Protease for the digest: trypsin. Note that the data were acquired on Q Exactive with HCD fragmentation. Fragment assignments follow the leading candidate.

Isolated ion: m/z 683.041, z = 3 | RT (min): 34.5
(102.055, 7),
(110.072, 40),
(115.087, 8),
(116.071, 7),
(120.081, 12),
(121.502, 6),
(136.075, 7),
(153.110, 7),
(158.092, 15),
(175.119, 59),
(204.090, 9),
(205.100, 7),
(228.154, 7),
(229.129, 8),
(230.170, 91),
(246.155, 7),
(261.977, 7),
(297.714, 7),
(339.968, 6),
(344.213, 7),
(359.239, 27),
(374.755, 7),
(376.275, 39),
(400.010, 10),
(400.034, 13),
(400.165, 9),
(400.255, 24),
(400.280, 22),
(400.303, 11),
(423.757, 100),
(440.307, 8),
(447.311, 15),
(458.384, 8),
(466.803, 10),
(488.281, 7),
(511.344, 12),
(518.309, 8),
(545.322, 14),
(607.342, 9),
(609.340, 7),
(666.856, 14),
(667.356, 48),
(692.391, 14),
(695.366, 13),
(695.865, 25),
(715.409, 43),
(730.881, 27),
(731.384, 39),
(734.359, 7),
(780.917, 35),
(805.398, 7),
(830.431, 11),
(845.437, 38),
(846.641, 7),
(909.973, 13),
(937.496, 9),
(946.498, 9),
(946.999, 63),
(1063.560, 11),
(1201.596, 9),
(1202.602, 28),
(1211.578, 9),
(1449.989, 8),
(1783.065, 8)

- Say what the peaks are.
  y1 175.12
y2 246.16
y3 359.24
y4 488.28
y7 715.41
y8 830.43
y11 1201.60
b4++ 423.76
b7++ 609.34
b8++ 666.86
b9++ 695.37
b10++ 730.88
y1-NH3 158.09
y2-NH3 229.13
Imm-E 102.06
cleaved tag 230.17
b10++ M+1 731.38

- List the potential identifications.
  [+229.1629]-GK[+229.1629]SDIEEN[+0.9840]GAVEIAR
Probability correct: 0.99

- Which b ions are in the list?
  b4, b7, b8, b9 and b10.

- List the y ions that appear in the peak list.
  y1, y2, y3, y4, y7, y8 and y11.

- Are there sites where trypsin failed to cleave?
  1 missed, following K2.